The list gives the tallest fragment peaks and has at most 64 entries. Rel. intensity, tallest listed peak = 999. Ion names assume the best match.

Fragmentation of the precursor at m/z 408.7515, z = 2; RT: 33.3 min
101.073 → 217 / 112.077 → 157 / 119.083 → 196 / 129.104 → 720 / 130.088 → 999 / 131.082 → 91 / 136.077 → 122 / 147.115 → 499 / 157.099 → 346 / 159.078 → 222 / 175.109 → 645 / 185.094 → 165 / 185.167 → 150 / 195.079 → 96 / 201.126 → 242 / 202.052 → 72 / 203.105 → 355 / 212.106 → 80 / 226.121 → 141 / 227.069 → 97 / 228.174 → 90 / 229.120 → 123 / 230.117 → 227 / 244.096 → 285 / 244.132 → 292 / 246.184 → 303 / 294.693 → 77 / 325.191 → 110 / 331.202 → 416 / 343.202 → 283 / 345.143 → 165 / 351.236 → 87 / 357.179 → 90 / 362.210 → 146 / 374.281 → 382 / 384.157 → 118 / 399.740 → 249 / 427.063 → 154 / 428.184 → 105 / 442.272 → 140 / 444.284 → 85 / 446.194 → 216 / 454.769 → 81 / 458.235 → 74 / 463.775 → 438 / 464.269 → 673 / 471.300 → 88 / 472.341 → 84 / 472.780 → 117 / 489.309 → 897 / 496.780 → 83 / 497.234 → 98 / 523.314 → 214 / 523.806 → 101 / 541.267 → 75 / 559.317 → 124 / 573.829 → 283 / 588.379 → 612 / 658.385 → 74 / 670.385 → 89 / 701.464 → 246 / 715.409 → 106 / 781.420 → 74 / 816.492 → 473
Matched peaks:
y1-NH3	130.088
y4	489.309
y1-H2O	129.104
y5	588.379
y1	147.115
precursor	816.492
y3	374.281
y2	246.184
int VDK	343.202
y6	701.464
a2	201.126
int VDKV	442.272
b2	229.120
y2-H2O	228.174
b6	670.385
y4-H2O	471.300
y6^2+	351.236
y5^2+	294.693
Matches:
1. DLVDKVK (secure)
Modifications: none; Precursor error: +16.1 ppm; Share of listed intensity explained: 43%; Bonds covered: 6 of 6; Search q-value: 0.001; Precursor neutral mass: 815.488 Da; Cleavage: one end was not made by the enzyme; Order not shown by the fragments: none

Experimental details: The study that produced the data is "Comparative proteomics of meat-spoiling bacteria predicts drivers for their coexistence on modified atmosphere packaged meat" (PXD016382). Experimental condition: material: bacterial cells; medium: meat simulation medium; time: exponential growth phase. Peptides were generated by digestion with trypsin. The peptide ions were fragmented by HCD; the mass spectrometer was Q Exactive HF-X.